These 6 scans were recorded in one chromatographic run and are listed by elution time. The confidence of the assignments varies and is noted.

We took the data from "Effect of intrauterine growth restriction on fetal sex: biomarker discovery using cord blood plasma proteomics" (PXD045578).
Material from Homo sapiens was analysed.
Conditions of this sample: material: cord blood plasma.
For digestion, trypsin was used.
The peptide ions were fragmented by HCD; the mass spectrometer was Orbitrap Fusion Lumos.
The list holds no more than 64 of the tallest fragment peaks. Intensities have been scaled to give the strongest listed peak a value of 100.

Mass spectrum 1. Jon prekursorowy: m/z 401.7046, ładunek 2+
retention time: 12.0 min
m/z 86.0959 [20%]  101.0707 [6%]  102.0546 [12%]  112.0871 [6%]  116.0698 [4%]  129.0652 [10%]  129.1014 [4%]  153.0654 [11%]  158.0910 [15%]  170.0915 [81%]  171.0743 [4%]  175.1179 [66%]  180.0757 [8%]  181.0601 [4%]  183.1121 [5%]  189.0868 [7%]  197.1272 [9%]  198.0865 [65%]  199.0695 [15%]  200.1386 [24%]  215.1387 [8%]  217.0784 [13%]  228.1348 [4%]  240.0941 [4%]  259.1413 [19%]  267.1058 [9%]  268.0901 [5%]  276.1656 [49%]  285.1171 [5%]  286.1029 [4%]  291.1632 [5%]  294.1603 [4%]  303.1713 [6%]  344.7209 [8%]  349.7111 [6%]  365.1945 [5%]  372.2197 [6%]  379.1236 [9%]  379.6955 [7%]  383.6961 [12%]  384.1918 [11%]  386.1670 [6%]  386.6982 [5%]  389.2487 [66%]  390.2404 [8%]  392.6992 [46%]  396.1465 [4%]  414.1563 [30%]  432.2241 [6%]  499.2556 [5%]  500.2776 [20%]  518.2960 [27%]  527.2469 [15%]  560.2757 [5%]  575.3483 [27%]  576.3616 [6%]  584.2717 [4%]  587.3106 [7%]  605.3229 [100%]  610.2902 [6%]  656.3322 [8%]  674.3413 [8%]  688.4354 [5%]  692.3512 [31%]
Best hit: QS[Dehydrated]SEITR
Conf.: fairly high, 85%
Molecular formula: C32H55N11O13
Calculated mass: 801.3981 Da
Bond coverage: 6 of 6
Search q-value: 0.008
Species: Homo sapiens
Measured neutral mass: 801.395 Da
Order not fixed by the main ion series: none
Annotation:
605.3229	y5
170.0915	a2
389.2487	y3
175.1179	y1
198.0865	b2
276.1656	y2
392.6992	p-H2O^2+
414.1563	b4
518.2960	y4
86.0959	L/I immonium
500.2776	y4-H2O
259.1413	y2-NH3
527.2469	b5
158.0910	y1-NH3
102.0546	E immonium
267.1058	b3-H2O
197.1272	int. IT-H2O
674.3413	y6
656.3322	y6-H2O
180.0757	b2-H2O
215.1387	int. IT
587.3106	y5-H2O
101.0707	a1
303.1713	y5^2+
386.1670	a4
112.0871	R-NH3 immonium
372.2197	y3-NH3
610.2902	b6-H2O
285.1171	b3
268.0901	b3-NH3
396.1465	b4-H2O
294.1603	y5-H2O^2+
286.1029	int. S[Dehydrated]SE
181.0601	b2-NH3

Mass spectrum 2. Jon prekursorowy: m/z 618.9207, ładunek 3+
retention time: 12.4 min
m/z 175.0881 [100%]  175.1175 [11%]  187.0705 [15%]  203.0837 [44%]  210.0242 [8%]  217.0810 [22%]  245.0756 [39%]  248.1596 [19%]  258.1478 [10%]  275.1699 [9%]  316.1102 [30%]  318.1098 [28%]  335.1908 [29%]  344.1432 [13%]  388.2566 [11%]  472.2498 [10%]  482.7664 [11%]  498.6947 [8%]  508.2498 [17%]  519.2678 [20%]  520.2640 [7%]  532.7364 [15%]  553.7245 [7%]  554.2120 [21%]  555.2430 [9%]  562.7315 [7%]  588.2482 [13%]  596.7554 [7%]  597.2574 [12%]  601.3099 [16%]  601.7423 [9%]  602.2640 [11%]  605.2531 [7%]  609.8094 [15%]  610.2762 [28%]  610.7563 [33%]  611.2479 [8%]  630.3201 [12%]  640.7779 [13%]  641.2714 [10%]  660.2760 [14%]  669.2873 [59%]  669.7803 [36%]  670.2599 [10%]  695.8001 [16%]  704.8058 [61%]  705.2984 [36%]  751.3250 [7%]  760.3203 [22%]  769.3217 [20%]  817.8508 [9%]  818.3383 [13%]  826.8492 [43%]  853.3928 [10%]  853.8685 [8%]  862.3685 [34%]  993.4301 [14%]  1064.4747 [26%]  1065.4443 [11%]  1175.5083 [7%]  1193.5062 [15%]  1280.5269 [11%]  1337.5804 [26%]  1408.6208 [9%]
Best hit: MADEAGSEAD[Dehydrated]HEGTHSTK
Conf.: low, 60%
Lower-ranked matches: MADEAGSEADHE[Dehydrated]GTHSTK [very low, 25%]
These differ only in where the modification sits.
Species: Homo sapiens
Measured neutral mass: 1853.740 Da
Annotation, taking the likeliest candidate:
175.0881	a2
704.8058	y14^2+
669.2873	y13^2+
203.0837	b2
826.8492	y16^2+
245.0756	int. DE
862.3685	y17^2+
316.1102	int. ADE
335.1908	y3
318.1098	b3
1337.5804	y13
1064.4747	y10
217.0810	int. SE
760.3203	y15-H2O^2+
769.3217	y15^2+
248.1596	y2
695.8001	y14-H2O^2+
187.0705	int. AD
532.7364	y10^2+
1193.5062	y11
660.2760	y13-H2O^2+
993.4301	y9
588.2482	y11-H2O^2+
640.7779	y12^2+
818.3383	y16-NH3^2+
597.2574	y11^2+
630.3201	y6
1280.5269	y12
472.2498	y4
1408.6208	y14
817.8508	y16-H2O^2+
1175.5083	y11-H2O

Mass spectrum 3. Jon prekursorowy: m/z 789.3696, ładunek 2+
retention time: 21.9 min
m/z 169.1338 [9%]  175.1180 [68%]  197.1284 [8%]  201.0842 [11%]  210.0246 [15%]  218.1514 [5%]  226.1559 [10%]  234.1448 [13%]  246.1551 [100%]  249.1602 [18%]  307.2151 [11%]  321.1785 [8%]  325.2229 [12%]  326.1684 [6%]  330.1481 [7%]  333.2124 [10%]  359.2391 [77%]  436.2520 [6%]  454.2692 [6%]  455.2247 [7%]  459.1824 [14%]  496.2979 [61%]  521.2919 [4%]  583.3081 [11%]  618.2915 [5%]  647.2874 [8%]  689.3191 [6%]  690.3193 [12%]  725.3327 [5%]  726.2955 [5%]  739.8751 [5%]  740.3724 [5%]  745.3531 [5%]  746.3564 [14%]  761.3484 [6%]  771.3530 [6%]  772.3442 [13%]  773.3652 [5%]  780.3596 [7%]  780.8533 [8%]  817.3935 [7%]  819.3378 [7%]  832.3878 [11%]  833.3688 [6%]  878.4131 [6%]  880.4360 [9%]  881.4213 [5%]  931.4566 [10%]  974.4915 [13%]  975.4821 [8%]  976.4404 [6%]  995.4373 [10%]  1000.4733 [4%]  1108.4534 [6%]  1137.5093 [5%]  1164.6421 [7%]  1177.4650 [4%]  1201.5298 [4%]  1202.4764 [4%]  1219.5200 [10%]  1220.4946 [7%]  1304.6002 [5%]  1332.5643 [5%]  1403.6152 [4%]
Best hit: KPVEEYANC[Trioxidation]HLAR
Conf.: fairly high, 90%
Molecular formula: C66H104N20O23S
Calculated mass: 1576.7304 Da
Bond coverage: 12 of 12
Species: Homo sapiens
Measured neutral mass: 1576.725 Da
Order not fixed by the main ion series: none
Annotation:
246.1551	y2
359.2391	y3
175.1180	y1
496.2979	y4
325.2229	b3
583.3081	b5
307.2151	b3-H2O
832.3878	y7
226.1559	b2
995.4373	y8
1219.5200	b10
931.4566	b8
169.1338	int. PV-CO
780.8533	p-NH3^2+
647.2874	y5
197.1284	int. PV
780.3596	p-H2O^2+
817.3935	b7
326.1684	int. PVE
436.2520	b4-H2O
761.3484	y6
454.2692	b4
725.3327	y12^2+
1332.5643	b11
1304.6002	a11
1202.4764	b10-NH3
1403.6152	b12

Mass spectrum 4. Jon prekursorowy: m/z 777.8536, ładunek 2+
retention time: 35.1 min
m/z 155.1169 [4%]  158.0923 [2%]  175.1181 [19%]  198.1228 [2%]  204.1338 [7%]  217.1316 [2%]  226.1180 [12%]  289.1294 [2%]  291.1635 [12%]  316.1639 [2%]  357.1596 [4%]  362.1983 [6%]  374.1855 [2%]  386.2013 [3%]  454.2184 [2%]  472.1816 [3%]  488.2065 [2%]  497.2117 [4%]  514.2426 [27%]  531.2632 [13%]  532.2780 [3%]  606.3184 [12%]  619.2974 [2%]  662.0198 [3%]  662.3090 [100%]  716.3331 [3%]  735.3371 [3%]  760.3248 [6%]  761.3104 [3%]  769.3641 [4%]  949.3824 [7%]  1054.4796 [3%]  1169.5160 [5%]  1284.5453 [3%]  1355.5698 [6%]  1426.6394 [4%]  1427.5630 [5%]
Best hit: KAADDTW[Dioxidation]EPFASGK
Conf.: fairly high, 85%
Molecular formula: C68H99N17O25
Calculated mass: 1553.6998 Da
Bond coverage: 9 of 13
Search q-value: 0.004
Species: Homo sapiens
Measured neutral mass: 1553.693 Da
Order not fixed by the main ion series: T6-E8, P9-F10, G13-K14
Annotation:
606.3184	y6
291.1635	y3
949.3824	b8
204.1338	y2
1355.5698	y12
362.1983	y4
1169.5160	y10
1426.6394	y13
386.2013	b4
1284.5453	y11
1054.4796	y9
316.1639	int. PFA

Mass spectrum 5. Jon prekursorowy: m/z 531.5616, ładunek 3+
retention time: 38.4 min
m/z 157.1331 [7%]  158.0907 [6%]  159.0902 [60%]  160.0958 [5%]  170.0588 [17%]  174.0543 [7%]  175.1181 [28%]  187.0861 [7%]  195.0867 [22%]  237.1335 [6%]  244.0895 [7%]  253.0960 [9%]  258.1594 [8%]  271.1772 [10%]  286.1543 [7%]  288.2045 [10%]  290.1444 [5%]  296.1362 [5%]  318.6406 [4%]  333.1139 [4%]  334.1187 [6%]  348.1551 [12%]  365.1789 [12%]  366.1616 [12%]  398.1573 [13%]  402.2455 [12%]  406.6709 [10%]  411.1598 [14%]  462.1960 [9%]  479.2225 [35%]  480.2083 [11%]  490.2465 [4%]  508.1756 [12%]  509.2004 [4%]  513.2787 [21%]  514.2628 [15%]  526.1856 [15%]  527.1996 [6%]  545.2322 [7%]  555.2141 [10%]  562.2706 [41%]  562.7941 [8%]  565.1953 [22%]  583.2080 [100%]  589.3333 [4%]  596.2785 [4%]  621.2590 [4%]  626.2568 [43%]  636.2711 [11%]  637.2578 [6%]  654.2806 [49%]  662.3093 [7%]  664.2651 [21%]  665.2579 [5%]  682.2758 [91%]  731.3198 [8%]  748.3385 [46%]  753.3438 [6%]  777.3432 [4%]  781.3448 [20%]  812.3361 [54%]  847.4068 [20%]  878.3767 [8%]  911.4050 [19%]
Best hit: HGTDDGVVWM[Oxidation]NW[Dioxidation]K
Conf.: fairly high, 90%
Molecular formula: C69H97N19O23S
Calculated mass: 1591.6725 Da
Bond coverage: 10 of 12
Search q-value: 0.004
Species: Homo sapiens
Measured neutral mass: 1591.663 Da
Order not fixed by the main ion series: H1-G2, W12-K13
Annotation:
583.2080	b6
682.2758	b7
159.0902	W immonium
812.3361	y5
654.2806	a7
748.3385	y5-CH4SO
626.2568	y4
479.2225	y3
565.1953	b6-H2O
195.0867	b2
664.2651	b7-H2O
781.3448	b8
847.4068	y6-CH4SO
911.4050	y6
526.1856	b5
411.1598	b4
398.1573	y5-NH3^2+
508.1756	b5-H2O
348.1551	y2-NH3
365.1789	y2
406.6709	y5^2+
555.2141	a6
462.1960	y3-NH3
258.1594	int. VW-CO
286.1543	int. VW
753.3438	a8
334.1187	int. WM[Oxidation]
296.1362	b3
160.0958	W immonium M+1

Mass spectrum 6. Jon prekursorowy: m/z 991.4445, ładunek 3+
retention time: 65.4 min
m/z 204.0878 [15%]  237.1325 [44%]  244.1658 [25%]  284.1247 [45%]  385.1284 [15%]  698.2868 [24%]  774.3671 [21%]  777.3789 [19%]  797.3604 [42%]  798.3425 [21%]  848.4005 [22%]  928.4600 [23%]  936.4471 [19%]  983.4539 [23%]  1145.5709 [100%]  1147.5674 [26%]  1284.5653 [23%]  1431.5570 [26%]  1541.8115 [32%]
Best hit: SHC[Carbamidomethyl]IAEVENDEM[Oxidation]PADLPSLAAD[Dehydrated]FVESK
Conf.: very low, 20%
Lower-ranked matches: SHC[Carbamidomethyl]IAEVENDEM[Oxidation]PADLPSLAADFVE[Dehydrated]SK [very low, 10%]; SHC[Carbamidomethyl]IAEVENDEM[Oxidation]PADLPSLAADFVES[Dehydrated]K [very low, 10%]
These differ only in where the modification sits.
Measured neutral mass: 2971.312 Da
Annotation, taking the likeliest candidate:
1145.5709	y11
284.1247	int. PAD
797.3604	b7
1541.8115	y15
1431.5570	b12
698.2868	b6
848.4005	y8
777.3789	y7
385.1284	b3